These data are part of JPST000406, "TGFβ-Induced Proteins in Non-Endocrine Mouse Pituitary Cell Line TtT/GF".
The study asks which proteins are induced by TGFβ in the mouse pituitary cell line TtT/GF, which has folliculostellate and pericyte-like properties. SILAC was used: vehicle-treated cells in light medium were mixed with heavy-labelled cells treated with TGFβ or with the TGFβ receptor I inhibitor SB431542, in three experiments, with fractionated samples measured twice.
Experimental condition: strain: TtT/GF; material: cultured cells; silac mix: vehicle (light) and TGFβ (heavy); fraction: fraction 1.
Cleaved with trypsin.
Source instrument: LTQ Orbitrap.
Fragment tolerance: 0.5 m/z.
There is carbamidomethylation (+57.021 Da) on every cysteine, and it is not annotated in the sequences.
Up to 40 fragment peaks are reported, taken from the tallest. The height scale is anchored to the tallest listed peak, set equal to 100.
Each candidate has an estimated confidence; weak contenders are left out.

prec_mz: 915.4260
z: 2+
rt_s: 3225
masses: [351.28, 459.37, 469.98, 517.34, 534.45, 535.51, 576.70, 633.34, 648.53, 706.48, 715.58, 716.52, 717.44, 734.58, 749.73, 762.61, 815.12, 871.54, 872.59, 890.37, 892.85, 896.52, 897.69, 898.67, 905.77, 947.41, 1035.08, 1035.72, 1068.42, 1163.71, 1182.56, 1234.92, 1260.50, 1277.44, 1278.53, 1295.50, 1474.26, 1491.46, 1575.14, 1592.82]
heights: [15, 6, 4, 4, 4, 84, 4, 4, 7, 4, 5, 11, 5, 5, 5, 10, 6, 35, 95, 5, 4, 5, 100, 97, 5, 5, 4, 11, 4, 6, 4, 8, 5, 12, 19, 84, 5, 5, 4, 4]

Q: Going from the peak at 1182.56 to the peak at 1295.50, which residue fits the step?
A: Measured gap 112.94 versus residue mass 113.08: a match to leucine or isoleucine (L/I).

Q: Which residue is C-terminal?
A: The residue is arginine (R).

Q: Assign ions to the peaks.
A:
ion	m/z
y5	535.51
y6	648.53
y7	762.61
y9	1035.72
y10	1163.71
y11	1234.92
b9	1068.42
b10	1182.56
b11	1295.50
b14	1592.82
y5-H2O	517.34
b8-H2O	890.37
b11-H2O	1277.44
b11-NH3	1278.53

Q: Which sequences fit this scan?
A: {"DSDDYAQLCNIPVTGR(+6)": 0.99}

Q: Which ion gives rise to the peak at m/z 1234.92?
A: The signal at m/z 1234.92 is annotated y11: the last 11 residues (AQLCNIPVTGR), charge 1+.

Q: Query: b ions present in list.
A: b9, b10, b11 and b14.

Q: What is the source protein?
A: Latent-transforming growth factor beta-binding protein 1 (Ltbp1, Q8CG19), residues 1560 to 1575.